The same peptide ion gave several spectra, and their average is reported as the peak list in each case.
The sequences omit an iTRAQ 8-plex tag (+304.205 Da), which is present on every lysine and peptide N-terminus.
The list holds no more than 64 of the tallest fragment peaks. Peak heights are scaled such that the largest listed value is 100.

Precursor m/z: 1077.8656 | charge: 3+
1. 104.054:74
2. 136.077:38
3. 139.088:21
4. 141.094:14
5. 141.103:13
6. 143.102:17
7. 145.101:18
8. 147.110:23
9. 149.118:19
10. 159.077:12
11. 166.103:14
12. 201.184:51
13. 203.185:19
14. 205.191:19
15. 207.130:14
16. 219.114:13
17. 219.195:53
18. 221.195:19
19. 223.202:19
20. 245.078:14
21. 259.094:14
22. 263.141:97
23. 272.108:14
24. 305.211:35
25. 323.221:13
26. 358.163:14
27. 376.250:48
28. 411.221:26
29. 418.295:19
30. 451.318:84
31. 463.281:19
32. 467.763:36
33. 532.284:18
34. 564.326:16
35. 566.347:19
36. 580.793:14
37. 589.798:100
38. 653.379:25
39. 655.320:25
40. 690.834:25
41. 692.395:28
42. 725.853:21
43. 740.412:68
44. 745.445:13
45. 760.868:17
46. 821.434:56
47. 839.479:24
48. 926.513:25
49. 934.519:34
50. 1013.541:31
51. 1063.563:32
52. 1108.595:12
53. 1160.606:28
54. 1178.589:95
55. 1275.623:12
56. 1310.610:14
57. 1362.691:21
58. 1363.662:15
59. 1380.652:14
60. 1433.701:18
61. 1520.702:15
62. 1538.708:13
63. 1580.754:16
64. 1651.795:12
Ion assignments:
| m/z | ion |
|---|---|
| 451.318 | y1 +K |
| 566.347 | y2 +D |
| 653.379 | y3 +S |
| 740.412 | y4 +S |
| 839.479 | y5 +V |
| 926.513 | y6 +S |
| 1013.541 | y7 +S |
| 1160.606 | y8 +F |
| 580.793 | y8²⁺ |
| 1275.623 | y9 +D |
| 1362.691 | y10 +S |
| 1433.701 | y11 +A |
| 1580.754 | y12 +F |
| 376.250 | b1 +A |
| 463.281 | b2 +S |
| 564.326 | b3 +T |
| 692.395 | b4 +Q |
| 821.434 | b5 +E |
| 934.519 | b6 +L |
| 1063.563 | b7 +E |
| 1178.589 | b8 +D |
| 1380.652 | b10 +MA |
| 1538.708 | b12 +SA |
| 1651.795 | b13 +L |
| 1363.662 | b10-NH3 |
| 1520.702 | b12-H2O |
| 159.077 | internal-AS |
| 219.114 | internal-FA |
| 245.078 | internal-ED |
| 358.163 | internal-LED |
| 104.054 | imm M |
| 305.211 | cleaved tag |
Sequence: ASTQELEDMASALFASDFSSVSSDK - high
Mods: only the fixed ones
Source protein: Protein FdhE (fdhE, P13024)
Location: 132-156

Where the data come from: The biological material was derived from Escherichia coli. Acquired with HCD fragmentation.